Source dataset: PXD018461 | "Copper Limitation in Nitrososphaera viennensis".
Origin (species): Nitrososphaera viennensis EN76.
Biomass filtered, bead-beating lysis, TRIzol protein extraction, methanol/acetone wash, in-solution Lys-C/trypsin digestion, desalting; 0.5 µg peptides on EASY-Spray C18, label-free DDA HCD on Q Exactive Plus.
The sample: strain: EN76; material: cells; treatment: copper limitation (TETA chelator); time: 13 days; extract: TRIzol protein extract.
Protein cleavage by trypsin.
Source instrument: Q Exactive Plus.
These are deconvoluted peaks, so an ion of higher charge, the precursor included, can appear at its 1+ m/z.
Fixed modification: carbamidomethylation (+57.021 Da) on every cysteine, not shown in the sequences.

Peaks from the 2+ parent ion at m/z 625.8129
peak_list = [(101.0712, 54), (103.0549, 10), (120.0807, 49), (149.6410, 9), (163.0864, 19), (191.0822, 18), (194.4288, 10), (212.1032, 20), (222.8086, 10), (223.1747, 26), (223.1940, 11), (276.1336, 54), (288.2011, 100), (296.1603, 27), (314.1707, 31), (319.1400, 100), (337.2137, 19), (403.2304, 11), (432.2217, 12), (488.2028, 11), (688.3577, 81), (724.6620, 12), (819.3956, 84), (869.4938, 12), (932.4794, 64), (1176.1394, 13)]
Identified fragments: [(319.1400, "b(2)"), (288.2011, "y(2)"), (819.3956, "y(7)"), (688.3577, "y(6)"), (932.4794, "y(8)"), (101.0712, "imm Q"), (120.0807, "imm F"), (163.0864, "a(1)"), (191.0822, "b(1)"), (432.2217, "b(3)"), (403.2304, "y(3)")]
Best match: [+43.0058]-FQLMGIDDIR, 90%
Mods: carbamylation on the N-terminus
Calculated mass: 1249.6125 Da
Error: -1.0 ppm
Share of listed intensity explained: 68%
Cleavages seen: 6 of 9
Species: Nitrososphaera viennensis
Neutral mass: 1249.611 Da
Order taken from the database: G5-D7, I9-R10